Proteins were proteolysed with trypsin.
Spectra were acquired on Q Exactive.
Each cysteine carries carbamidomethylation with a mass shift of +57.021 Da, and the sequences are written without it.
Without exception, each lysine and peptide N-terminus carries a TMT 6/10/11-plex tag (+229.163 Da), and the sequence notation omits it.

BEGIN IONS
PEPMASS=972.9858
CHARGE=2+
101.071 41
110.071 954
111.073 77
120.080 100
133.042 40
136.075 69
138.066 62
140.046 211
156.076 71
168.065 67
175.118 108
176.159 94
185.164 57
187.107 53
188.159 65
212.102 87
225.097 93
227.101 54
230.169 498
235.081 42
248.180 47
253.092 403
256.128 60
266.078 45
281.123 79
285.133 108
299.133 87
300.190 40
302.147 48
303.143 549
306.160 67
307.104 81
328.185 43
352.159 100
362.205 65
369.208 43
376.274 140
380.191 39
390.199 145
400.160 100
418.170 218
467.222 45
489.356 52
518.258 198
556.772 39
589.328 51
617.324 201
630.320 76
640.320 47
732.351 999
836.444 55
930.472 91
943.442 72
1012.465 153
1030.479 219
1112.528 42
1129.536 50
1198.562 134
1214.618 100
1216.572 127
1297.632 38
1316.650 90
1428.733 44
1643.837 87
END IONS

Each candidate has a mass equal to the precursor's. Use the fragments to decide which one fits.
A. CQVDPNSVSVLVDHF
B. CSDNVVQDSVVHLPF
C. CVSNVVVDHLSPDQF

Option A. Matched ions (b and y): 12 for A, 1 for B and 1 for C.

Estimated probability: 0.99
What each peak is: 303.143 -> y2, 418.170 -> y3, 630.320 -> y5, 390.199 -> b1, 518.258 -> b2, 617.324 -> b3, 732.351 -> b4, 943.442 -> b6, 1030.479 -> b7, 1129.536 -> b8, 1216.572 -> b9, 1428.733 -> b11, 285.133 -> y2-H2O, 400.160 -> y3-H2O, 1012.465 -> b7-H2O, 1112.528 -> b8-NH3, 1198.562 -> b9-H2O, 1297.632 -> b10-H2O, 362.205 -> a1, 589.328 -> a3, 187.107 -> internal SV, 212.102 -> internal PN, 225.097 -> internal DH-CO, 253.092 -> internal DH, 281.123 -> internal PNS-H2O, 299.133 -> internal PNS, 300.190 -> internal SVL, 328.185 -> internal LVD, 352.159 -> internal VDH, 101.071 -> imm(Q), 110.071 -> imm(H), 120.080 -> imm(F), 133.042 -> imm(C(cam)), 230.169 -> intact tag, 111.073 -> imm(H) isotope